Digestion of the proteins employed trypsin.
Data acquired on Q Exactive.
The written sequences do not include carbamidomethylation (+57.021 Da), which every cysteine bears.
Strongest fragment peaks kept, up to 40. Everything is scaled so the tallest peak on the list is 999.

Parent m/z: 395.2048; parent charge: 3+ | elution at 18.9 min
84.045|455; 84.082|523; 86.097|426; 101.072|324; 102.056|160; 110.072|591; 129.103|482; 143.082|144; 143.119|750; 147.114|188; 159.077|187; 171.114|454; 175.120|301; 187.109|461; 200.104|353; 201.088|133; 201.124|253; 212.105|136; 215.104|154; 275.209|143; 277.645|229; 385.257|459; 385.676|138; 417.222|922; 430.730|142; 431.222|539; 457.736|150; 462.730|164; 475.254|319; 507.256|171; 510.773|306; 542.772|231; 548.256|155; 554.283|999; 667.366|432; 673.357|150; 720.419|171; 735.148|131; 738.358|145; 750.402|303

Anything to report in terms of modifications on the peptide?
Yes - oxidation on M5.

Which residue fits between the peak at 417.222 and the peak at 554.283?
Measured gap 137.061 versus residue mass 137.059: a match to histidine (H).

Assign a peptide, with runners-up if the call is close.
#1 VAAQM(ox)LHGGGAR - confident

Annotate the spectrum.
* 84.045 = Q-NH3 immonium
* 86.097 = L/I immonium
* 101.072 = Q immonium
* 110.072 = H immonium
* 143.082 = int(AA)
* 143.119 = a2
* 171.114 = b2
* 175.120 = y1
* 200.104 = int(AQ)
* 277.645 = y6(2+)
* 417.222 = y5
* 475.254 = y10-CH4SO(2+)
* 507.256 = y10(2+)
* 510.773 = y11-CH4SO(2+)
* 542.772 = y11(2+)
* 554.283 = y6
* 667.366 = y7
* 750.402 = y8-CH4SO

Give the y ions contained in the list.
y1, y5, y6, y7, y10 and y11.

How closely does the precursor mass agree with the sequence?
The deviation from the calculated m/z of 395.2049 is -0.2 ppm.

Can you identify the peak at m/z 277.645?
m/z 277.645 is due to y6(2+), that is, the last 6 residues (HGGGAR), charge 2+.